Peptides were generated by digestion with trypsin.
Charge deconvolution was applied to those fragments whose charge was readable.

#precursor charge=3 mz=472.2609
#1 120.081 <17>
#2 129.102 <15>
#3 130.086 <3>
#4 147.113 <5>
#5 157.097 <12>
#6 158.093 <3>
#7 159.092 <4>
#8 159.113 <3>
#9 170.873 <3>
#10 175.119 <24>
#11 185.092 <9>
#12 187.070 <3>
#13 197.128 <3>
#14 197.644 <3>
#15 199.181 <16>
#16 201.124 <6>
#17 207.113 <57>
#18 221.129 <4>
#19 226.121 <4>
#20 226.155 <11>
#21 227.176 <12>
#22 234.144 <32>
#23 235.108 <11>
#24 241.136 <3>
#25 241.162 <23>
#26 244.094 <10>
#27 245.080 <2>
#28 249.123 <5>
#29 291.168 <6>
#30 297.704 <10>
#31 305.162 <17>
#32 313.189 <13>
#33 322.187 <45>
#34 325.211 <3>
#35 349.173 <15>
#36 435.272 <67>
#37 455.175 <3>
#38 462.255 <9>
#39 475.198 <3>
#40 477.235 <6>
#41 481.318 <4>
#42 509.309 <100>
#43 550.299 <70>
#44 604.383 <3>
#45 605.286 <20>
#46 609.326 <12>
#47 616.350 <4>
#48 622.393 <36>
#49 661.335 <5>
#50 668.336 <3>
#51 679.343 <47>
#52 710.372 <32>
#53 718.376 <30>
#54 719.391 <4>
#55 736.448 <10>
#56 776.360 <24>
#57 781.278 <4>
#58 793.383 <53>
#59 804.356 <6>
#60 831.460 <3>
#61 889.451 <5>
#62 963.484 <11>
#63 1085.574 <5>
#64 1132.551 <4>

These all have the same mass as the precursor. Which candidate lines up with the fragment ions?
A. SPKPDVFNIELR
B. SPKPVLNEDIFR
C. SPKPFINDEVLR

The answer is B.

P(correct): 99%
Annotation:
120.081: imm(F)
157.097: b3++
158.093: y1-NH3+
175.119: y1+
185.092: b2+
197.128: internal-PV
226.155: internal-PK
244.094: internal-NE
245.080: internal-ED
305.162: y2-NH3+
313.189: b3+
322.187: y2+
435.272: y3+
509.309: b5+
550.299: y4+
604.383: b6-H2O+
622.393: b6+
661.335: y5-H2O+
679.343: y5+
776.360: y6-NH3+
793.383: y6+
889.451: y7-NH3+
963.484: b9-NH3+
1085.574: y9-NH3+